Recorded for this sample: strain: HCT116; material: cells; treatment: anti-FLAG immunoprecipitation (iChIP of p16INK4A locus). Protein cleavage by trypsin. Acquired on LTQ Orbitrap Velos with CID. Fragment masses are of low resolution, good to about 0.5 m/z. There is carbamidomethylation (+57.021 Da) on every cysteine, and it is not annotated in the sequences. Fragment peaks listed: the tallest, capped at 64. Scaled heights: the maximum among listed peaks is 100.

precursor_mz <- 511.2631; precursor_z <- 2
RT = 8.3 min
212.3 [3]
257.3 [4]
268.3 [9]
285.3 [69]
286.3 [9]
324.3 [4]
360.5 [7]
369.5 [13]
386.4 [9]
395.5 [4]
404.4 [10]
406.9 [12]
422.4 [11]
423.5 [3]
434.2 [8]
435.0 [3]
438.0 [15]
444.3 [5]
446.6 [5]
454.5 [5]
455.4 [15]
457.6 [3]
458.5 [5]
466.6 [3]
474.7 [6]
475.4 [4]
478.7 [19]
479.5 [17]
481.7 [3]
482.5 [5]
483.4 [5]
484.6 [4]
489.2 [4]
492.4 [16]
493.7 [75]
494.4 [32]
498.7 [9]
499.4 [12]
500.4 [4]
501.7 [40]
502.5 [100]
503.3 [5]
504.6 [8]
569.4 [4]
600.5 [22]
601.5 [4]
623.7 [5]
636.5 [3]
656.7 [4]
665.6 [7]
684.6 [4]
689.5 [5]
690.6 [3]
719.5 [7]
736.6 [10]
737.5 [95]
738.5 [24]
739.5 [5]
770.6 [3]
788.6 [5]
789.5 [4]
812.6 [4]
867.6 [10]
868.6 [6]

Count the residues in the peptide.
The peptide is 9 residues long.

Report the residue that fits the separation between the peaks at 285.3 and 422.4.
Here the gap is 137.1, a match for histidine (H) with its residue mass of 137.1.

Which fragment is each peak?
257.3: a2 | 285.3: b2 | 369.5: y7²⁺ | 386.4: y4 | 404.4: b3-H2O | 422.4: b3 | 423.5: b3 iso1 | 438.0: y8²⁺ | 499.4: y5 | 500.4: y5 iso1 | 502.5: parent-H2O²⁺ | 600.5: y6 | 601.5: y6 iso1 | 636.5: b5 | 719.5: y7-H2O | 737.5: y7 | 738.5: y7 iso1

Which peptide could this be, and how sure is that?
FHHTIGGSR[+10.0083], 98%

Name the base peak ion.
Identity of m/z 502.5: parent-H2O²⁺ - the whole peptide after loss of water.

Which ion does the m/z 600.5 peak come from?
m/z 600.5 is y6: the last 6 residues (TIGGSR), charge 1+.

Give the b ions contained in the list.
b2, b3 and b5.

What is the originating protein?
Large ribosomal subunit protein eL15 (RPL15, P61313), residues 180 to 188.